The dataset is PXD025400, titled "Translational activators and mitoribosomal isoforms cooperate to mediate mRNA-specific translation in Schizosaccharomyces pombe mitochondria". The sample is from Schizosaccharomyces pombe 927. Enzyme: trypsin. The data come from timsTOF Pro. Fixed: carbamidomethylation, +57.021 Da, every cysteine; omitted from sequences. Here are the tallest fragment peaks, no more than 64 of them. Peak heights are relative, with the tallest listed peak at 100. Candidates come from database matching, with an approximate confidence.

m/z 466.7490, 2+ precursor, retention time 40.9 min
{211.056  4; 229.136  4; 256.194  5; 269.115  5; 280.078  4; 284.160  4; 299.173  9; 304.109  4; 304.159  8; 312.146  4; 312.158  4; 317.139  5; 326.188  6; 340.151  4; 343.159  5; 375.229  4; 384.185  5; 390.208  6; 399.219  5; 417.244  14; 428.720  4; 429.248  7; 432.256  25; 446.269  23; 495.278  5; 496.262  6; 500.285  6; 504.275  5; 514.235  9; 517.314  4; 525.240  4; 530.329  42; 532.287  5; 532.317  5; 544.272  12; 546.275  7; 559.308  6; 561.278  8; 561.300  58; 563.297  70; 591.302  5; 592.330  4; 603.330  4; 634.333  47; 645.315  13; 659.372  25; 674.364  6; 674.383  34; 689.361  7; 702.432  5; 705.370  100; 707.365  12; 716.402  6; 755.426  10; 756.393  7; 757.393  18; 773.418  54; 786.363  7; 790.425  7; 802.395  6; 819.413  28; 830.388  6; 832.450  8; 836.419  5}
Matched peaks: [(432.256, "y4+"), (563.297, "y5+"), (634.333, "y6+"), (705.370, "y7+"), (819.413, "y8+"), (299.173, "b3+"), (546.275, "y5-NH3+"), (802.395, "y8-NH3+")]
Proposed peptide: LNAAMSVAR
Est. probability: 99%
Mods: none; Monoisotopic mass: 931.4909 Da; Precursor mass error: -8.0 ppm; Protein match: S-adenosylmethionine synthase (sam1, O60198); Residues: 147-155; Species: Schizosaccharomyces pombe; Order not shown by the fragments: S6-R9